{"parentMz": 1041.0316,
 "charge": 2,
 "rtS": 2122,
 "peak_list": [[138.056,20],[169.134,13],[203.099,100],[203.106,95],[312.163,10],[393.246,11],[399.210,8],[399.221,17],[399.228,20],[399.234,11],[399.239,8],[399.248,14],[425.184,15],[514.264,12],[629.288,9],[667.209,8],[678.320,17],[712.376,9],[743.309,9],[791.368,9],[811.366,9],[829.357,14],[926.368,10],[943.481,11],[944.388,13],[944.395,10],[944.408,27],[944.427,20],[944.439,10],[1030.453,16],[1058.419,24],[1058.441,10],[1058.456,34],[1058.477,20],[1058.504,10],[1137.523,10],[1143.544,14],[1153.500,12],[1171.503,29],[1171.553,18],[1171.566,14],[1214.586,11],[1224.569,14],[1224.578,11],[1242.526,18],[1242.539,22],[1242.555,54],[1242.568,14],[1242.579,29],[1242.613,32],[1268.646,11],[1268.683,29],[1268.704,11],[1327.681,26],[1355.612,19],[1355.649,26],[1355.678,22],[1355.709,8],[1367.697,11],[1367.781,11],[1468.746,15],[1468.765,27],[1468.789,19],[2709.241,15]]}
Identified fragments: 203.106 is y2, 399.221 is y4, 1367.697 is y13, 829.357 is b7, 944.395 is b8, 1058.441 is b9, 1171.503 is b10, 1242.555 is b11, 1355.649 is b12, 678.320 is b12 2+, 1468.746 is b13, 811.366 is b7-H2O, 926.368 is b8-H2O, 1153.500 is b10-H2O, 1224.569 is b11-H2O, 1030.453 is a9, 393.246 is int. VPVP, 399.234 is int. IRE, 514.264 is int. DIRE
Putative peptide: EADIREDDNIAIIDVPVPS
How sure: 99%
PTMs: none; Precursor error: +7.8 ppm; Matched intensity: 33%; Backbone bonds with an ion: 10 of 18; Protein: Integral membrane protein 2A (ITM2A, O43736); Protein's organism: Homo sapiens; Precursor neutral mass: 2080.049 Da

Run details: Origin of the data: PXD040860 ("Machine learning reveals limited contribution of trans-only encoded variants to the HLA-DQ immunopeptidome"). Source species: Homo sapiens. Sample details: run type: fraction series; strain: IHW09063; material: HLA-homozygous B lymphoblastoid cells; medium: RPMI with 15% fetal bovine serum and sodium pyruvate; extract: HLA-DQ-bound peptides (SPVL3 antibody affinity eluate); fraction: RP-HPLC fraction 23. Keep in mind that nobody digested this sample with a protease before measuring it. The instrument was TripleTOF 5600.